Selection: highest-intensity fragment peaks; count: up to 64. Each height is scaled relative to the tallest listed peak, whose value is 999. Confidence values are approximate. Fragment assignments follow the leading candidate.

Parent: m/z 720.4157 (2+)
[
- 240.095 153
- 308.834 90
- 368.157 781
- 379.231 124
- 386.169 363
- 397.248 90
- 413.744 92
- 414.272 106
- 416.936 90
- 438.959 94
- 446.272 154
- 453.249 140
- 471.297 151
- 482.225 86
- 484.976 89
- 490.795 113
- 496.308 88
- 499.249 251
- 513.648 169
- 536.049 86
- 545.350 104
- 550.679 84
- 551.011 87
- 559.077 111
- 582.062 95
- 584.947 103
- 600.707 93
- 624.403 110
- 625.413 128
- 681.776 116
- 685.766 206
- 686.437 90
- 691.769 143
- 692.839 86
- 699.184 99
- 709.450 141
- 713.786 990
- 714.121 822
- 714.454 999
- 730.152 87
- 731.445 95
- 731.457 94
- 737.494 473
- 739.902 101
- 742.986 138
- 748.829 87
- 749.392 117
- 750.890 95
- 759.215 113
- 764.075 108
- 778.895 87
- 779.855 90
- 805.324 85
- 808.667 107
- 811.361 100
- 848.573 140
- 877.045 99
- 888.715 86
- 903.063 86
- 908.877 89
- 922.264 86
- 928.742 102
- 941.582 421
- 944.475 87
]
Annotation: 446.272 y3 | 545.350 y4 | 731.445 y6 | 941.582 y8 | 471.297 y8(2+) | 386.169 b3 | 499.249 b4 | 240.095 b2-H2O | 368.157 b3-H2O | 482.225 b4-NH3 | 397.248 int PLSV | 414.272 int SVVK
Interpretation: EQQIPLSVVKLW - 0.90
PTMs: none
Formula: C68H110N16O18
Intensity explained: 25%
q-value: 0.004
From protein: Voltage-dependent calcium channel subunit alpha-2/delta-3 (Cacna2d3, Q9Z1L5)
Residues: 34-45
Measured neutral mass: 1438.817 Da
Residues whose order the peaks leave open: E1-Q3, P5-L6, S7-V8, K10-W12

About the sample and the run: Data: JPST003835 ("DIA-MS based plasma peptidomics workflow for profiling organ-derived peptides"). The sample was obtained from Mus musculus. Conditions of this sample: material: hippocampus; extract: endogenous peptide extract. The workflow contained no protease digestion step. For these measurements the instrument was timsTOF HT.